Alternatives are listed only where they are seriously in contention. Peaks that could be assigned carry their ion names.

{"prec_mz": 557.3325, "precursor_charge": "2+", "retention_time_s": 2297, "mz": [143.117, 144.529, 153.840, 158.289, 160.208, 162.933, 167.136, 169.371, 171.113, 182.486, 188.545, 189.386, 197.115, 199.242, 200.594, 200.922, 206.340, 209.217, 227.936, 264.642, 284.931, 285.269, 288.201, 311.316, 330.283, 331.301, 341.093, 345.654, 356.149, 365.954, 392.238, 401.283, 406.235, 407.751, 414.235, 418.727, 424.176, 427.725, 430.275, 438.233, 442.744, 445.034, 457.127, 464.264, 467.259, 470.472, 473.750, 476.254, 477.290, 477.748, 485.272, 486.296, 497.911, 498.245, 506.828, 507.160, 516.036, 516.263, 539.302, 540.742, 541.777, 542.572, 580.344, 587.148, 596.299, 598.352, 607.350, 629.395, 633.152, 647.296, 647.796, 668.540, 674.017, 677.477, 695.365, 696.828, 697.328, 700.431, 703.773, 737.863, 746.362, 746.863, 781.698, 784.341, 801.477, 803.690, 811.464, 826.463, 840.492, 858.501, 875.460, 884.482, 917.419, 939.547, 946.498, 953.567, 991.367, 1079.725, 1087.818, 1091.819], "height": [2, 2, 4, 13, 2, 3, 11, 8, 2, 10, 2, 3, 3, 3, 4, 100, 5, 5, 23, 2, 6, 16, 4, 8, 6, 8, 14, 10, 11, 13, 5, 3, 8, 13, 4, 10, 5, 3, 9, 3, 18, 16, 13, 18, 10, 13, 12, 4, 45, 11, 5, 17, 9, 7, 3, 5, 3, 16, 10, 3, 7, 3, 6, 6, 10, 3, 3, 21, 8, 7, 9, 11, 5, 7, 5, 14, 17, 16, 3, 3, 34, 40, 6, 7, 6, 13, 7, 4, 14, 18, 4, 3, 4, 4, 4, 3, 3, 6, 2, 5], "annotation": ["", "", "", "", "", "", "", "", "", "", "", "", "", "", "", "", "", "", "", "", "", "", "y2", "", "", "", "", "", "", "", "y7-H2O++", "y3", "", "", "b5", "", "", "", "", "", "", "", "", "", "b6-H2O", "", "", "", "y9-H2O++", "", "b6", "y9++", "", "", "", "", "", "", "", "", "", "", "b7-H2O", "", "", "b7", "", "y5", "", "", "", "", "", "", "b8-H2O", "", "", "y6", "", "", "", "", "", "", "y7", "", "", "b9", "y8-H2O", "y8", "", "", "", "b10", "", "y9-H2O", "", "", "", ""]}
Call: AALGTAIDLIR (almost certain, 99%)
Explained intensity: 20% | Bonds covered: 9 of 10 | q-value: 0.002 | Specificity: one end was not made by the enzyme | Order not fixed by the main ion series: none

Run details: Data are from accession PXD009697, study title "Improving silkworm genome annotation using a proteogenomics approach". Taxon: Bombyx mori. Digestion protease: trypsin. Spectrometer: LTQ Orbitrap.